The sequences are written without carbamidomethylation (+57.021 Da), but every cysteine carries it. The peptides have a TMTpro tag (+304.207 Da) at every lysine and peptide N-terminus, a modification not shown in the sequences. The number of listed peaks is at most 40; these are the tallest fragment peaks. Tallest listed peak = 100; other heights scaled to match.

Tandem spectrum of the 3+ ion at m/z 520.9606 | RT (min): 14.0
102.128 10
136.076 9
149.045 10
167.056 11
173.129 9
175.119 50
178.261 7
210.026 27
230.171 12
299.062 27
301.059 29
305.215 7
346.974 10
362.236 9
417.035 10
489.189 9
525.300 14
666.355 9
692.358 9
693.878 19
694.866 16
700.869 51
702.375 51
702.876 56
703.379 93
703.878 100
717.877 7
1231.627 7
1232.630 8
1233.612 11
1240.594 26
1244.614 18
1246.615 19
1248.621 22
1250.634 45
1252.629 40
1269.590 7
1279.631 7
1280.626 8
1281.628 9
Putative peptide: GYQGEKDR
Reliability: fairly high, 90%
Close rivals: -
Mods: only the fixed ones; Formula: C55[13C]14H111N15[15N]4O21; Precursor error: +3.0 ppm; Bond coverage: 3 of 7; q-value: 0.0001; From protein: Histidine-rich calcium-binding protein (Hrc, Q9WVE4); Species: Mus musculus; Precursor neutral mass: 1559.860 Da; Stretches of unproven order: Q3-D7
Marked peaks: 175.119 -> y1 | 362.236 -> b1 | 525.300 -> b2 | 693.878 -> b7 2+ | 692.358 -> b4-H2O | 136.076 -> imm(Y) | 305.215 -> tag ion

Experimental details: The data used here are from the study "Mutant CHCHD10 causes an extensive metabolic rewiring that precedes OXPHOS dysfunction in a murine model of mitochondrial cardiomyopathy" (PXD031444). The origin of the sample is Mus musculus. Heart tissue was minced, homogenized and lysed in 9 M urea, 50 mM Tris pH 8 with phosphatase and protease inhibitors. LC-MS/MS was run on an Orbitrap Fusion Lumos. The sample: material: heart. Protein cleavage by trypsin. MS2 spectra: HCD, acquired on Orbitrap Fusion Lumos.